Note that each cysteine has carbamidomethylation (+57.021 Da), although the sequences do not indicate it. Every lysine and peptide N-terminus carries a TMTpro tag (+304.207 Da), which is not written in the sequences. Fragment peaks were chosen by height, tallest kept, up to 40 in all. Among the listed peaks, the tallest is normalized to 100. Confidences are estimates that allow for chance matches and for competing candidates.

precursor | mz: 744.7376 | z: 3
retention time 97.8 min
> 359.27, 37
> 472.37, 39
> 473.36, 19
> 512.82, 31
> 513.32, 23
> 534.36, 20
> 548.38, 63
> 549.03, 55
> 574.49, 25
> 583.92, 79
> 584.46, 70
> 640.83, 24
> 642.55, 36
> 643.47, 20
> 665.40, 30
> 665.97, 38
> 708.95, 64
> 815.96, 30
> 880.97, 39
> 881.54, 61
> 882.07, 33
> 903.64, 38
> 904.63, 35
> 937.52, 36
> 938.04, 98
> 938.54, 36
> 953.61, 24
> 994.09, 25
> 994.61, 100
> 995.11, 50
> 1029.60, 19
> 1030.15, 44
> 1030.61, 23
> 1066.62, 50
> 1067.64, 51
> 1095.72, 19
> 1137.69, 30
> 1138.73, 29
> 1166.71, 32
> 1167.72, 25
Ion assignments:
359.27 y3
472.37 y4
642.55 y6
903.64 y8
1066.62 y9
1137.69 y10
640.83 y12++
574.49 b3
953.61 b6
1095.72 b8
1166.71 b9
583.92 b9++
665.40 b10++
880.97 b14++
937.52 b15++
994.09 b16++
1029.60 b17++
1167.72 b9 13C
Candidate: VGLTN[+0.9840]YAAAYCTGLLLAR
Certainty: 0.85
Close rivals: none in contention
Mass error: -1.6 ppm | Matched intensity: 38% | Neutral mass: 2231.191 Da

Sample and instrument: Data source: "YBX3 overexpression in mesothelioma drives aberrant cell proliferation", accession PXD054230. The biological material was derived from Homo sapiens. Conditions of this sample: material: cultured cells; extract: OOPS interface (RNA-bound proteins); mixed conditions: mesothelioma patient-derived cell lines 7T, 8T, 13T and healthy primary control cells. The peptides come from proteins digested with trypsin. Fragment spectra were generated by CID and measured on Orbitrap Fusion Lumos. Fragment tolerance: 0.5 m/z.